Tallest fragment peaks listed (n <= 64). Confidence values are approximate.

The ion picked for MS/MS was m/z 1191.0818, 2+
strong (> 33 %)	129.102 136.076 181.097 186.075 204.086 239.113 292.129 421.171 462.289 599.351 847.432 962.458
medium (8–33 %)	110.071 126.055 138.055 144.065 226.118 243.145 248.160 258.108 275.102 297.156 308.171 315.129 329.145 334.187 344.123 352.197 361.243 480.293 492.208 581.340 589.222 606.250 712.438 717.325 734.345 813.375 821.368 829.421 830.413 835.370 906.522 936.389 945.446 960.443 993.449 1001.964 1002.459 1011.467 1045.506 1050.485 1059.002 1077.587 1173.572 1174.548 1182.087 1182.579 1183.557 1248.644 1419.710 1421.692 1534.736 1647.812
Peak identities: 248.160 is y2; 361.243 is y3; 462.289 is y4; 599.351 is y5; 712.438 is y6; 906.522 is y8; 1077.587 is y10; 1248.644 is y12; 1419.710 is y14; 1534.736 is y15; 1647.812 is y16; 292.129 is b2; 421.171 is b3; 492.208 is b4; 606.250 is b5; 734.345 is b6; 847.432 is b7; 962.458 is b8; 835.370 is b16^2+; 960.443 is b18^2+; 581.340 is y5-H2O; 275.102 is b2-NH3; 589.222 is b5-NH3; 717.325 is b6-NH3; 829.421 is b7-H2O; 830.413 is b7-NH3; 1002.459 is b9-NH3; 1001.964 is b19-H2O^2+; 1059.002 is b20-NH3^2+; 1182.087 is parent-H2O^2+; 1182.579 is parent-NH3^2+; 239.113 is int. HT; 243.145 is int. NK; 258.108 is int. QE; 308.171 is int. GHI; 315.129 is int. EAN; 329.145 is int. QEA; 334.187 is int. IHT-H2O; 352.197 is int. IHT; 480.293 is int. HTIK; 110.071 is Imm-H; 136.076 is Imm-Y
Top candidate: YQEANKLDGNGNGNGHIHTIKT
ID confidence: almost certain
Mods: none
Elemental formula: C100H157N33O35
Calculated mass: 2380.1520 Da

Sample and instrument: The sample is from Diaphorina citri. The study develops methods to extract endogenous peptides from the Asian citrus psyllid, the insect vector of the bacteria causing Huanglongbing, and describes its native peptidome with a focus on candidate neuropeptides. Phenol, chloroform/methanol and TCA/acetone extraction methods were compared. Protease: none. Instrument = Orbitrap Fusion Lumos.